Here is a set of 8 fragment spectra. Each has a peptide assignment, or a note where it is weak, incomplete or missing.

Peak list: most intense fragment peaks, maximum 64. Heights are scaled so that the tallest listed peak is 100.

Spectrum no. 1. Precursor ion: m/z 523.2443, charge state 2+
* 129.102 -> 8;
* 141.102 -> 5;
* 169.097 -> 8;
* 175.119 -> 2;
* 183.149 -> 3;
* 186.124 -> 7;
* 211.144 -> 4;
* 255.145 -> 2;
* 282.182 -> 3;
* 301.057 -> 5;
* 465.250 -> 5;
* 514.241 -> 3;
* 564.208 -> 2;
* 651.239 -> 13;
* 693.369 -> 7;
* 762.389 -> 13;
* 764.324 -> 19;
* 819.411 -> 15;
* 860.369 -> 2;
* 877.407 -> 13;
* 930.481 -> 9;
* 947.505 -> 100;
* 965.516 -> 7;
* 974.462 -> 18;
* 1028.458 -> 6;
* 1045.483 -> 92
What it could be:
1. KGS(+79.97)GGGLSFR: 85%
Peak assignments: y1 at 175.119, y7 at 693.369, y8 at 860.369, b2 at 186.124, y8-H3PO4 at 762.389, y9-H3PO4 at 819.411, b2-NH3 at 169.097, b3-H3PO4 at 255.145, p-H2O++ at 514.241, p at 1045.483

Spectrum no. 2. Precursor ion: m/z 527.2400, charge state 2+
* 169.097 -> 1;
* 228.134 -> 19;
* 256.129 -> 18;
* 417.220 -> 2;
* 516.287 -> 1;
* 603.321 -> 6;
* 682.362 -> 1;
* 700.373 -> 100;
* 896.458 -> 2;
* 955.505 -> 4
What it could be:
1. SS(+79.97)VPSVNQR: 60%
2. S(+79.97)SVPSVNQR: 40%
Peak assignments for the leading candidate: y3 at 417.220, y4 at 516.287, y5 at 603.321, y6 at 700.373, y6-H2O at 682.362, b3-H3PO4 at 256.129

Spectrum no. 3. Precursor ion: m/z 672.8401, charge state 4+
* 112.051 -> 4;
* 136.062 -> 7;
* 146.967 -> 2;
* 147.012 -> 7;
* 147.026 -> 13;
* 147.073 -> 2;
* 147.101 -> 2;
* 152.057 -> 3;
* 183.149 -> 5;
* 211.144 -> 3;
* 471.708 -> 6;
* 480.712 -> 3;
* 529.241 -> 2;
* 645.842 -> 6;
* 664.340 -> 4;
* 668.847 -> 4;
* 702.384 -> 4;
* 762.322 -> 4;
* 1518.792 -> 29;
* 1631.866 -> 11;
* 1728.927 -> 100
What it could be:
1. KHS(+79.97)ITDPTPIDLFEADKANNIIR: 55%
2. KHSIT(+79.97)DPTPIDLFEADKANNIIR: 30%
Peak assignments for the leading candidate: y11++ at 645.842, y12++ at 702.384, y13 at 1518.792, y14 at 1631.866, y15 at 1728.927, b6 at 762.322, b8++ at 480.712, b9++ at 529.241, b6-H3PO4 at 664.340, b8-H2O++ at 471.708, int(PI-CO) at 183.149, int(PI) at 211.144

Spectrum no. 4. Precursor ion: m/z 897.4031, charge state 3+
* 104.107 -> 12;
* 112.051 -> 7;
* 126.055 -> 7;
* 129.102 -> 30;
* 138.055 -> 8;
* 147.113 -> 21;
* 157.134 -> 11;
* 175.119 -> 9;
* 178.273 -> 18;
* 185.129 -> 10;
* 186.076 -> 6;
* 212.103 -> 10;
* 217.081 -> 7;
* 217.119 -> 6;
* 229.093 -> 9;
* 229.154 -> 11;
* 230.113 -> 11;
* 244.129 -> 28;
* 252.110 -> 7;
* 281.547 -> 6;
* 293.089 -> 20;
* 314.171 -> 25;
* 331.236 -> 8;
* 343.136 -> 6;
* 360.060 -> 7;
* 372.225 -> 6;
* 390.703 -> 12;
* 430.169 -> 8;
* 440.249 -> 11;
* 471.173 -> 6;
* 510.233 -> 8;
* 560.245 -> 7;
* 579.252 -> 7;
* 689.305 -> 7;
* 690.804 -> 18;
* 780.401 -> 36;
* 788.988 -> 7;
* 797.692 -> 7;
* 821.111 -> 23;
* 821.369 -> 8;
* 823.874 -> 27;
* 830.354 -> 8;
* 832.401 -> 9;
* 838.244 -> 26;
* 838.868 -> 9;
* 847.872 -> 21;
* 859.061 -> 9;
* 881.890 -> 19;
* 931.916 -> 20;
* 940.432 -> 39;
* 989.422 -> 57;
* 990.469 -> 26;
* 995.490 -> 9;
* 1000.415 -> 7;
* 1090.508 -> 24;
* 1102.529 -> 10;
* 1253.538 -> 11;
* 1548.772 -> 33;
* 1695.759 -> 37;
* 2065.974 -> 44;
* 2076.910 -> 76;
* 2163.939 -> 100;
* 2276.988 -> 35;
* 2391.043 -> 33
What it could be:
1. IANNNSVDTDGLTDEFRNS(+79.97)SEALK: 40%
2. IANNNSVDTDGLTDEFRNSS(+79.97)EALK: 35%
3. IANNNSVDTDGLT(+79.97)DEFRNSSEALK: 10%
Peak assignments for the leading candidate: y1 at 147.113, y3 at 331.236, y14++ at 823.874, y17++ at 989.422, y18 at 2076.910, y19 at 2163.939, y22++ at 1253.538, b2 at 185.129, y1-H2O at 129.102, y14-H3PO4 at 1548.772, y15-H3PO4++ at 832.401, y17-H3PO4++ at 940.432, y19-H3PO4 at 2065.974, y20-H3PO4++ at 1090.508, b5-NH3 at 510.233, a2 at 157.134, int(DT) at 217.081, int(NN) at 229.093, int(EAL) at 314.171, int(NNN) at 343.136, int(NNNS) at 430.169

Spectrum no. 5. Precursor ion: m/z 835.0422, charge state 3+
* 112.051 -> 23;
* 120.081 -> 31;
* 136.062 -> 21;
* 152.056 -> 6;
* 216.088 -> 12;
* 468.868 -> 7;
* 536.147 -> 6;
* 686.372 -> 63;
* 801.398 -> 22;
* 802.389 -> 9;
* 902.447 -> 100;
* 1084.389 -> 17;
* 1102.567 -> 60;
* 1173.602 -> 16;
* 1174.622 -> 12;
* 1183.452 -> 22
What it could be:
1. SKS(+79.97)QDIDDDVFASITDPEEALK: 55%
2. S(+79.97)KSQDIDDDVFASITDPEEALK: 35%
Peak assignments for the leading candidate: y6 at 686.372, y7 at 801.398, y8 at 902.447, y10 at 1102.567, y11 at 1173.602, b9 at 1084.389, b10 at 1183.452, p-H3PO4+++ at 802.389, immonium F at 120.081

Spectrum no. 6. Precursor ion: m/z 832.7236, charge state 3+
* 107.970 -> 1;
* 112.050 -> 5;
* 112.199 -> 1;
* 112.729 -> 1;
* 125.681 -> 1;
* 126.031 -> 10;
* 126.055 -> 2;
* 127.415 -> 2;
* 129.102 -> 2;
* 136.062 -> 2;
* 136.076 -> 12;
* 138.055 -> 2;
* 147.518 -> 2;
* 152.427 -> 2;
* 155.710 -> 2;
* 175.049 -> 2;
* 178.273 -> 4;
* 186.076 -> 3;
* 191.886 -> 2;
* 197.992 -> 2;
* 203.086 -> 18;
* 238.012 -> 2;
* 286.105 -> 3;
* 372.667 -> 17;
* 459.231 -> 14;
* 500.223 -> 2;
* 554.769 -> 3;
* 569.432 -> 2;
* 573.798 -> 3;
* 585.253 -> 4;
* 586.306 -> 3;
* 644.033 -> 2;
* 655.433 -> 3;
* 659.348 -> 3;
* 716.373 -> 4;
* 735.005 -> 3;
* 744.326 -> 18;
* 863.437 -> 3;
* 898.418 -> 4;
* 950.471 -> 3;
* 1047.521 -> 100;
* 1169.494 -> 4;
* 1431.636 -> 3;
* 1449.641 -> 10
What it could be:
1. KSSFGVSGAAAGSY(+79.97)VPSFGGTTQPR: 20%
2. KSSFGVS(+79.97)GAAAGSYVPSFGGTTQPR: 20%
3. KS(+79.97)SFGVSGAAAGSYVPSFGGTTQPR: 20%
4. KSS(+79.97)FGVSGAAAGSYVPSFGGTTQPR: 15%
Peak assignments for the leading candidate: y6 at 659.348, y7 at 716.373, y8 at 863.437, y9 at 950.471, y10 at 1047.521, y11++ at 573.798, b15 at 1449.641, b15-H2O at 1431.636, immonium Y at 136.076

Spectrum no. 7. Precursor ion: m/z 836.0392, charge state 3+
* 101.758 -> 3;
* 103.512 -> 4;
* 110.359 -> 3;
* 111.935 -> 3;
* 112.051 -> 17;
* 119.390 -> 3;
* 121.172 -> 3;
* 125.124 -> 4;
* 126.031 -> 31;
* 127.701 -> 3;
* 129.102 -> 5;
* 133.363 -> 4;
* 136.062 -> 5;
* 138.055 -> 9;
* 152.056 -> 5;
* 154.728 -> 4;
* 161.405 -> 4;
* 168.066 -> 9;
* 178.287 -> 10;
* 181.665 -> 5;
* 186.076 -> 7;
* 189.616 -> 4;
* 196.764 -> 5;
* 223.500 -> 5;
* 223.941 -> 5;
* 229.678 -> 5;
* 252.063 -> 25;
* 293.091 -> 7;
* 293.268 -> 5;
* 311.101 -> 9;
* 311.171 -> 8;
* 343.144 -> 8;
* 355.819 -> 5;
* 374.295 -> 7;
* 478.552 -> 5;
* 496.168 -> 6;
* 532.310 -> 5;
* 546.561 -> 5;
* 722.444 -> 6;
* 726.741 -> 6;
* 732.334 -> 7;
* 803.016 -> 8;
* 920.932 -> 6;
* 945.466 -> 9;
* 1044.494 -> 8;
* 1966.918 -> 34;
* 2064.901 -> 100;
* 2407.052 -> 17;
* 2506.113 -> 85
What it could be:
1. VPNMPSPDNSARQS(+79.97)PSNDNALSK: 35%
2. VPNMPS(+79.97)PDNSARQSPSNDNALSK: 20%
Peak assignments for the leading candidate: y5 at 532.310, y9 at 945.466, y19 at 2064.901, y22 at 2407.052, y22+++ at 803.016, b3 at 311.171, y1-H2O at 129.102, y19-H3PO4 at 1966.918, b14-H3PO4++ at 732.334, p at 2506.113, int(PNM) at 343.144

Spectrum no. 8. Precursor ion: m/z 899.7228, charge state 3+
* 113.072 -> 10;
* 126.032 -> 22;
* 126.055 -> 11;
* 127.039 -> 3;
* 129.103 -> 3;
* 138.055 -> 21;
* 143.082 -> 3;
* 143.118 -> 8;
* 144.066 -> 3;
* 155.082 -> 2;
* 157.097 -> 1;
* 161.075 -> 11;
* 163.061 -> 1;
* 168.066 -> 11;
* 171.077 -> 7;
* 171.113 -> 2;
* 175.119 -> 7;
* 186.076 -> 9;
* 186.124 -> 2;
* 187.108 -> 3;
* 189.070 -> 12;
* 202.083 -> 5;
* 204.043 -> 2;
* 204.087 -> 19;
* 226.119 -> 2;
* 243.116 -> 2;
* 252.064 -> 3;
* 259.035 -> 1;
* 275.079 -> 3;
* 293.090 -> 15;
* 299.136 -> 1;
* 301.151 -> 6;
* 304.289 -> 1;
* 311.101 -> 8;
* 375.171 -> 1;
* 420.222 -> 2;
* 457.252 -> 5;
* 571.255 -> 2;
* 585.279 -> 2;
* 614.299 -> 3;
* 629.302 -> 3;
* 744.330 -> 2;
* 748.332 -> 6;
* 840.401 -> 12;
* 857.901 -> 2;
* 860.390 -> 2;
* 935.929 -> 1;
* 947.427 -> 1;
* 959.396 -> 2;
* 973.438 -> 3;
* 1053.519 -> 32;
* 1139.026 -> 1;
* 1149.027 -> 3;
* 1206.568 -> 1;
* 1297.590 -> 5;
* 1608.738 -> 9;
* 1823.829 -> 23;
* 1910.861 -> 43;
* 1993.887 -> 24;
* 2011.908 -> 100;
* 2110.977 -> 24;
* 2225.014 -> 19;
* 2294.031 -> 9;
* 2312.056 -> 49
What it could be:
1. GMVSNVTSSQLS(+79.97)EEDGRPEHGSASR: 95%
Peak assignments: y1 at 175.119, y4 at 420.222, y6 at 614.299, y8 at 840.401, y10 at 1053.519, y12 at 1297.590, b2 at 189.070, b4 at 375.171, y14-H3PO4++ at 748.332, y15-H3PO4 at 1608.738, y17-H3PO4 at 1823.829, y18-H3PO4 at 1910.861, y19-H3PO4 at 2011.908, y20-H3PO4 at 2110.977, y21-H3PO4 at 2225.014, y22-H3PO4 at 2312.056, b6-NH3 at 571.255, b10-H2O at 973.438, a2 at 161.075, int(VS) at 187.108, int(SN) at 202.083, int(VSN) at 301.151

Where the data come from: Derived from Exaiptasia diaphana. enzyme=trypsin. Peaks come from MaxQuant's processed lists, in which most multiply charged fragments are given as 1+.